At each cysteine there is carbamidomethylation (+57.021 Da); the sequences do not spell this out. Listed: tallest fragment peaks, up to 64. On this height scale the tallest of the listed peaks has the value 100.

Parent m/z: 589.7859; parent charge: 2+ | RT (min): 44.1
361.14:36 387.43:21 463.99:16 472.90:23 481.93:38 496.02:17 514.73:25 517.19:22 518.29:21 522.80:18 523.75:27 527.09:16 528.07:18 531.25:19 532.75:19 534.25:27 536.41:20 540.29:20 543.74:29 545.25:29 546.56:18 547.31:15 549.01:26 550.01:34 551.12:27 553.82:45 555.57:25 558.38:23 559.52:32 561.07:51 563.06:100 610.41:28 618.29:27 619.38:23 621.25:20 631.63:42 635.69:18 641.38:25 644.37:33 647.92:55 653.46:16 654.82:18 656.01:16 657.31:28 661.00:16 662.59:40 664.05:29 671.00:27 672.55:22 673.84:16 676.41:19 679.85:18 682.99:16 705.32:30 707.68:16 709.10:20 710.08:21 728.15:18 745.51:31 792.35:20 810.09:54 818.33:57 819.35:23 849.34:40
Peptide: DTLGSSTRPSSA - 99%
PTMs: none; Molecular formula: C46H79N15O21; Theoretical neutral mass: 1177.5575 Da; Precursor error: -0.2 ppm; Share of listed intensity explained: 17%; Cleavages seen: 7 of 11; Source protein: ATPase-like fidgetin (alf1, O43078); Protein's organism: Schizosaccharomyces pombe; Order taken from the database: D1-T2, P9-A12
Peak assignments: {"y4": 361.14, "y10^2": 481.93, "y5": 517.19, "y6": 618.29, "y7": 705.32, "y8": 792.35, "b8": 818.33, "b8 iso1": 819.35, "y9": 849.34}

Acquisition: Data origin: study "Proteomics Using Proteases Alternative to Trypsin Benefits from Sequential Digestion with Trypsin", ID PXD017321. Taxonomy: Schizosaccharomyces pombe OY26. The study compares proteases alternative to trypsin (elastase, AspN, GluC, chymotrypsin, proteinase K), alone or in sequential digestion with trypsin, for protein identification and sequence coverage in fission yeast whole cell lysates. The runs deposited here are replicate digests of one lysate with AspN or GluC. Proteins were cut into peptides with Asp-N. Measured on LTQ Orbitrap Elite (CID). Fragments were measured at unit resolution, so match them within 0.5 m/z.